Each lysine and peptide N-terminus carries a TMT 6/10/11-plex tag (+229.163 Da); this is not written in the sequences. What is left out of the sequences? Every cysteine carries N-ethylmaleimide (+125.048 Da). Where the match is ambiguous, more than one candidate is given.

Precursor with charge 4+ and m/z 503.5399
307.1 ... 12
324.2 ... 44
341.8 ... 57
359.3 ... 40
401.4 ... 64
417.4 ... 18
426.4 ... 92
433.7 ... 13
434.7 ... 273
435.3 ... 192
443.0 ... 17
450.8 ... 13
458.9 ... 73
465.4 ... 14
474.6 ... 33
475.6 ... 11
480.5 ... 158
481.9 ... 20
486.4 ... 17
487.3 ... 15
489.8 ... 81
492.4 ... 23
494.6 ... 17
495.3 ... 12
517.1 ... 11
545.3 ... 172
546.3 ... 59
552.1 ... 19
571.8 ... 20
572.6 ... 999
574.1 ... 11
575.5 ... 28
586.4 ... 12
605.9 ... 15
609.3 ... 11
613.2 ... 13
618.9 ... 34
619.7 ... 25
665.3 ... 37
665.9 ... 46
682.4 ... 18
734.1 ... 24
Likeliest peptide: VKDVAGDWHWALR (prob. 99%)
Modified residues: only the fixed ones | Theoretical neutral mass: 2010.1205 Da | Explained intensity: 64% | Cleavages seen: 5 of 12 | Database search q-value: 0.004 | Precursor neutral mass: 2010.130 Da | Residues the ladder does not order: V1-D3, V4-G6, W8-H9, A11-R13
Peak labels: 359.3 -> y3 | 401.4 -> b3++ | 426.4 -> y6-NH3++ | 434.7 -> y6++ | 489.8 -> b9+++ | 492.4 -> y7++ | 545.3 -> y4 | 546.3 -> y4 isotope | 572.6 -> b7++ | 734.1 -> b9++

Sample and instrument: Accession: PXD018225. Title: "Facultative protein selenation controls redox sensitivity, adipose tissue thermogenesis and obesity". The analysed material came from Mus musculus. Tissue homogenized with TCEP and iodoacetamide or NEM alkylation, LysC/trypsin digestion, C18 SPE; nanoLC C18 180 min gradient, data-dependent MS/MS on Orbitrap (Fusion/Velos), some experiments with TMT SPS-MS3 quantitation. The proteins were cleaved with trypsin. Spectra were recorded on LTQ Orbitrap Velos using CID fragmentation. Low-resolution MS/MS; allow 0.5 m/z on fragment masses.